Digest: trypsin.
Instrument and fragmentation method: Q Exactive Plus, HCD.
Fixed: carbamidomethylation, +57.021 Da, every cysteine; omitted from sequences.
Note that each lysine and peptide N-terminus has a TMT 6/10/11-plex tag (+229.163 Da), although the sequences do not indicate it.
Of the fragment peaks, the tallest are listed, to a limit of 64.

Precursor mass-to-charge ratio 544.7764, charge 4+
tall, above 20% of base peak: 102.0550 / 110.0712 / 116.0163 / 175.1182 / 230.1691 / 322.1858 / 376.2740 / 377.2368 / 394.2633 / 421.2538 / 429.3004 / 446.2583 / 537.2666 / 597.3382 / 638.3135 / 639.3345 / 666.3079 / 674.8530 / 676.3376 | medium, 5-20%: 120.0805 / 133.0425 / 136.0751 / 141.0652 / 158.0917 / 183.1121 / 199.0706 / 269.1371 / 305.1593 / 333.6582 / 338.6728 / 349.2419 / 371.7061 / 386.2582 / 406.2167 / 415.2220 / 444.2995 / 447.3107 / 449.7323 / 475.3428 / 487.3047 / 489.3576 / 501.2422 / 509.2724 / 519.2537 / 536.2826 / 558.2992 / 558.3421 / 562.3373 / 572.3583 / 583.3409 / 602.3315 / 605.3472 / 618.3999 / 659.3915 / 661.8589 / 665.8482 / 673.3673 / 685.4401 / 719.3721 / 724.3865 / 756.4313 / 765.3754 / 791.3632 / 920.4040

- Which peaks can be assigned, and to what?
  [(175.12, "y1"), (322.19, "y2"), (421.25, "y3"), (536.28, "y4"), (377.24, "b1"), (537.27, "b2"), (666.31, "b3"), (765.38, "b4"), (597.34, "b6++"), (661.86, "b7++"), (158.09, "y1-NH3"), (305.16, "y2-NH3"), (676.34, "y6-CH4SO"), (519.25, "b2-H2O"), (349.24, "a1"), (509.27, "a2"), (638.31, "a3"), (558.34, "int AKE"), (102.06, "imm E"), (120.08, "imm F"), (133.04, "imm C(cam)"), (230.17, "intact tag")]

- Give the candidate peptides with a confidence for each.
  FCEVAKENGM[Oxidation]DVFR, very high

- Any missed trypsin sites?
  n = 1; after K6.

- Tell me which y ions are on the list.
  y1, y2, y3 and y4.

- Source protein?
  Pyruvate carboxylase, mitochondrial (Pc, Q05920), residues 662 to 675 (other genes whose proteins hold it: 1).